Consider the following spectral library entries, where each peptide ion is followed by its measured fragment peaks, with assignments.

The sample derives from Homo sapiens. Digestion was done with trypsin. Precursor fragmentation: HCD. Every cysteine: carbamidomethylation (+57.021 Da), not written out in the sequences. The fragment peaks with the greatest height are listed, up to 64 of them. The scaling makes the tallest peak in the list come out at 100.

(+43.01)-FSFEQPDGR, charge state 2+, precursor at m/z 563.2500
1132.717|2%,
1043.859|3%,
936.412|7%,
935.423|15% = y8,
873.400|2%,
848.385|10% = y7,
702.312|3%,
701.318|11% = y6,
651.296|2%,
591.956|2%,
572.276|15% = y5,
555.250|8% = y5-NH3,
554.250|2% = p-H2O^2,
444.221|22% = y4,
427.198|2% = y4-NH3,
350.213|2%,
346.139|2%,
330.134|2%,
278.114|4% = b2,
277.118|7% = int. FE,
262.080|3%,
261.156|2%,
260.103|4% = b2-H2O,
240.098|2%,
239.012|2%,
237.125|2%,
235.108|8% = int. SF,
232.140|50% = y2,
222.936|2%,
217.098|2% = int. SF-H2O,
207.113|12% = int. SF-CO,
191.082|17% = b1,
175.119|13% = y1,
174.055|3%,
173.056|2% = int. DG,
171.113|2%,
163.087|40% = a1,
159.091|3%,
158.092|3% = y1-NH3,
157.109|2% = y1-H2O,
157.097|11%,
147.113|3%,
136.076|7%,
133.086|14%,
130.086|4%,
130.066|2%,
129.103|19%,
127.309|2%,
120.081|100% = imm(F),
115.087|2%,
112.087|2% = imm(R-NH3),
108.488|2%,
101.072|4% = imm(Q),
89.061|7%,
86.097|25%,
84.082|9%,
84.045|4% = imm(E-H2O)
Estimated confidence: 0.99

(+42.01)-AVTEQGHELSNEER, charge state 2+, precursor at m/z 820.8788
1428.632|37% = y12,
1412.620|5%,
1411.637|7%,
1327.585|42% = y11,
1309.589|9%,
1198.544|43% = y10,
1181.521|24% = y10-NH3,
1180.549|8%,
1070.484|100% = y9,
1013.464|41% = y8,
1007.489|7%,
894.394|17% = b8,
876.405|56% = y7,
859.385|5% = y7-NH3,
812.366|10% = p-NH3^2,
804.420|11%,
803.867|6%,
803.436|9%,
799.880|5%,
765.355|16% = b7,
764.360|11% = y13^2,
755.850|6%,
747.362|49% = y6,
737.357|10% = a7,
714.822|26% = y12^2,
706.307|10% = y12-NH3^2,
705.817|8% = y12-H2O^2,
664.299|8% = y11^2,
655.292|10% = y11-H2O^2,
646.783|6%,
634.278|49% = y5,
628.296|8% = b6,
599.776|10% = y10^2,
591.264|23% = y10-NH3^2,
590.772|7% = y10-H2O^2,
547.249|8% = y4,
535.746|7% = y9^2,
507.234|26% = y8^2,
452.189|5% = int. EQGH,
443.212|6% = b4,
435.162|5%,
433.205|6% = y3,
425.203|31% = b4-H2O,
359.156|9% = int. TEQ,
324.130|7% = int. GHE,
314.171|35% = b3,
312.155|12%,
304.161|40% = y2,
297.119|5%,
296.160|60% = b3-H2O,
267.108|7% = int. HE,
258.108|6% = int. EQ,
240.098|6% = int. EQ-H2O,
231.097|18% = int. TE,
213.123|51% = b2,
213.086|9% = int. TE-H2O,
203.102|6% = int. TE-CO,
201.123|8% = int. VT,
195.087|6% = int. GH,
185.128|7% = a2,
183.113|12% = int. VT-H2O,
175.119|39% = y1,
167.092|6% = int. GH-CO,
110.071|8% = imm(H)
Estimated confidence: 0.99

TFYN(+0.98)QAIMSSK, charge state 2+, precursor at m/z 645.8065
1042.489|23% = y9,
879.426|23% = y8,
873.381|2%,
830.370|8%,
798.367|6%,
773.335|4%,
767.367|6%,
764.400|7% = y7,
750.342|3%,
749.839|2%,
747.368|5% = y7-NH3,
706.341|6%,
692.328|5%,
639.274|9%,
636.340|12% = y6,
610.307|3%,
565.305|6% = y5,
559.254|2%,
554.252|4%,
553.916|4%,
522.256|3%,
521.747|2% = y9^2,
476.209|5%,
452.218|15% = y4,
428.213|4% = int. N(+0.98)QAI,
407.156|5% = int. YN(+0.98)Q,
384.187|2%,
361.183|8%,
321.178|10% = y3,
315.131|5% = int. N(+0.98)QA,
283.147|2%,
278.099|2%,
261.072|2%,
249.124|32% = b2,
244.094|4% = int. N(+0.98)Q,
234.145|5% = y2,
228.135|4%,
221.129|100% = a2,
213.124|2%,
207.113|4%,
200.140|2%,
198.087|2%,
183.113|4%,
177.103|5%,
176.107|4%,
175.119|8%,
173.128|2%,
171.113|5%,
167.119|3%,
159.092|2%,
158.096|2%,
147.113|8% = y1,
143.118|4%,
136.076|38% = imm(Y),
130.087|6% = y1-NH3,
129.103|43% = y1-H2O,
129.067|2%,
120.081|25% = imm(F),
119.050|2%,
110.072|7%,
104.054|2% = imm(M),
102.055|2%,
101.072|12% = imm(Q),
91.055|2%
Estimated confidence: 0.98